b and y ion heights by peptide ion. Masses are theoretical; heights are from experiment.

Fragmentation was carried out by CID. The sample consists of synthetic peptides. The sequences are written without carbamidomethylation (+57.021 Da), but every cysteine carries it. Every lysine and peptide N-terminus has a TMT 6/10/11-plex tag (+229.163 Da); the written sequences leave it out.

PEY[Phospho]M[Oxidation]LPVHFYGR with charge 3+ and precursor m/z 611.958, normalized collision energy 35
(175.12, 1%) = y1
(232.14, 4%) = y2
(271.64, 1%) = y4++
(327.22, 2%) = b1
(340.17, 87%) = y5++
(389.70, 5%) = y6++
(395.20, 45%) = y3
(438.23, 100%) = y7++
(456.27, 22%) = b2
(494.77, 18%) = y8++
(542.27, 83%) = y4
(568.29, 7%) = y9++
(646.80, 30%) = b8++
(679.33, 81%) = y5
(689.80, 13%) = y10++
(699.30, 25%) = b3
(720.34, 9%) = b9++
(754.33, 2%) = y11++
(778.40, 19%) = y6
(801.87, 5%) = b10++
(830.38, 15%) = b11++
(846.33, 45%) = b4
(875.45, 74%) = y7
(959.41, 64%) = b5
(988.54, 4%) = y8
(1155.54, 22%) = b7

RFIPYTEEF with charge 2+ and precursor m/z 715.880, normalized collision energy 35
(295.13, 2%) = y2
(372.24, 2%) = b4++
(386.27, 8%) = b1
(453.77, 9%) = b5++
(504.30, 12%) = b6++
(525.22, 3%) = y4
(533.34, 12%) = b2
(568.82, 41%) = b7++
(633.34, 100%) = b8++
(646.42, 51%) = b3
(688.28, 28%) = y5
(743.48, 1%) = b4
(785.34, 29%) = y6
(898.42, 3%) = y7
(906.54, 11%) = b5
(1007.59, 8%) = b6
(1136.63, 14%) = b7
(1265.67, 5%) = b8

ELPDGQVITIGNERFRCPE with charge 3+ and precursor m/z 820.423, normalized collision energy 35
(245.11, 1%) = y2
(359.21, 27%) = b1
(405.14, 2%) = y3
(432.71, 14%) = y6++
(472.30, 37%) = b2
(497.23, 2%) = y7++
(554.25, 1%) = y8++
(561.24, 5%) = y4
(569.35, 1%) = b3
(582.76, 6%) = y9++
(639.31, 4%) = y10++
(684.38, 57%) = b4
(689.83, 4%) = y11++
(708.31, 13%) = y5
(741.40, 7%) = b5
(746.37, 5%) = y12++
(795.91, 2%) = y13++
(859.94, 2%) = y14++
(864.41, 5%) = y6
(869.46, 40%) = b6
(876.48, 5%) = b14++
(888.45, 100%) = y15++
(945.96, 6%) = y16++
(950.01, 6%) = b15++
(968.53, 24%) = b7
(993.46, 1%) = y7
(994.49, 85%) = y17++
(1028.06, 6%) = b16++
(1051.03, 26%) = y18++
(1081.61, 7%) = b8
(1107.50, 4%) = y8
(1164.52, 8%) = y9
(1182.66, 4%) = b9
(1277.61, 2%) = y10
(1295.74, 1%) = b10
(1378.65, 1%) = y11
(1595.85, 2%) = b13

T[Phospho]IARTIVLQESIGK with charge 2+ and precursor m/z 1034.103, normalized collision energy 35
(376.28, 8%) = y1
(433.30, 4%) = y2
(546.38, 2%) = y3
(551.84, 1%) = y8++
(633.41, 6%) = y4
(653.38, 2%) = b9++
(658.90, 2%) = y10++
(717.90, 2%) = b10++
(736.95, 2%) = y11++
(751.41, 4%) = b4
(761.42, 1%) = b11++
(762.46, 3%) = y5
(772.47, 5%) = y12++
(817.96, 2%) = b12++
(829.01, 9%) = y13++
(846.47, 11%) = b13++
(852.45, 2%) = b5
(890.51, 7%) = y6
(965.54, 100%) = b6
(1003.60, 17%) = y7
(1064.61, 2%) = b7
(1102.67, 4%) = y8
(1177.69, 2%) = b8
(1215.75, 2%) = y9
(1305.75, 1%) = b9
(1316.80, 2%) = y10
(1434.79, 2%) = b10
(1543.94, 2%) = y12
(1657.02, 1%) = y13
(1691.93, 2%) = b13

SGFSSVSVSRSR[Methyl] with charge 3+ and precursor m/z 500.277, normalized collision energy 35
(189.13, 22%) = y1
(216.64, 2%) = y3++
(260.15, 5%) = y4++
(276.17, 18%) = y2
(309.69, 11%) = y5++
(317.20, 10%) = b1
(353.20, 24%) = y6++
(374.22, 21%) = b2
(402.74, 20%) = y7++
(432.27, 27%) = y3
(446.25, 16%) = y8++
(489.77, 14%) = y9++
(519.30, 19%) = y4
(521.29, 30%) = b3
(563.30, 10%) = y10++
(591.81, 35%) = y11++
(608.32, 33%) = b4
(612.33, 50%) = b10++
(618.37, 14%) = y5
(655.85, 57%) = b11++
(695.36, 100%) = b5
(705.40, 28%) = y6
(794.42, 27%) = b6
(804.47, 2%) = y7
(881.46, 15%) = b7
(980.53, 4%) = b8
(1067.56, 1%) = b9

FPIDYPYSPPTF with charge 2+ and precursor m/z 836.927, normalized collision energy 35
(267.13, 1%) = y2
(364.19, 5%) = y3
(377.24, 2%) = b1
(461.24, 78%) = y4
(548.27, 13%) = y5
(587.38, 2%) = b3
(702.40, 5%) = b4
(808.39, 34%) = y7
(865.47, 40%) = b5
(971.45, 3%) = y8
(1086.48, 2%) = y9
(1125.58, 19%) = b7
(1212.61, 100%) = b8
(1296.61, 2%) = y11